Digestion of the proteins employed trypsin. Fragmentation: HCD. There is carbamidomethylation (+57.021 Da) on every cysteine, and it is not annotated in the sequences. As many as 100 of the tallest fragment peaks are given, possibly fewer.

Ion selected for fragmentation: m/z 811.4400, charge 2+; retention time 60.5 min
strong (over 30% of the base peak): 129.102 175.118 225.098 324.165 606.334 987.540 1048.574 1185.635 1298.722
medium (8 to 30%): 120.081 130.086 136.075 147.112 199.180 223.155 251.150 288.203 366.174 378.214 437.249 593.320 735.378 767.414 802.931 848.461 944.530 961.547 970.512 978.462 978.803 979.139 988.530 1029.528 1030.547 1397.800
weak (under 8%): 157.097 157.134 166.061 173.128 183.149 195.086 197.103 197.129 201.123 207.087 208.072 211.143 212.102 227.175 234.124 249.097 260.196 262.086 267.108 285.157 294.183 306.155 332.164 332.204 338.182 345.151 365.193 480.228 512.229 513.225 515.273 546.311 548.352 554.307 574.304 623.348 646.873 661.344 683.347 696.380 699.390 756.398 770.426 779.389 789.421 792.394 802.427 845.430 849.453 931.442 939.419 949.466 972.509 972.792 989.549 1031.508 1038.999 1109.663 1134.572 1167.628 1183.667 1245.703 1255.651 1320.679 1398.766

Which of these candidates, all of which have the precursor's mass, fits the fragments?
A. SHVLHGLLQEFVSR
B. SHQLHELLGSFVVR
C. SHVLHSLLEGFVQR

C - SHVLHSLLEGFVQR.

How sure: very high
Annotation: 120.081 = Imm-F, 173.128 = int(SL-CO), 175.118 = y1+, 197.103 = a2+, 199.180 = int(LL-CO), 201.123 = int(SL), 207.087 = b2-H2O+, 223.155 = int(LH-CO), 225.098 = b2+, 227.175 = int(LL), 251.150 = int(LH), 306.155 = b3-H2O+, 324.165 = b3+, 338.182 = int(LHS), 437.249 = b4+, 546.311 = a5+, 574.304 = b5+, 593.320 = y10++, 606.334 = y5+, 661.344 = b6+, 699.390 = y12++, 735.378 = y6+, 802.427 = precursor-H2O++, 802.931 = precursor-NH3++, 848.461 = y7+, 961.547 = y8+, 1048.574 = y9+, 1167.628 = y10-H2O+, 1185.635 = y10+, 1298.722 = y11+, 1397.800 = y12+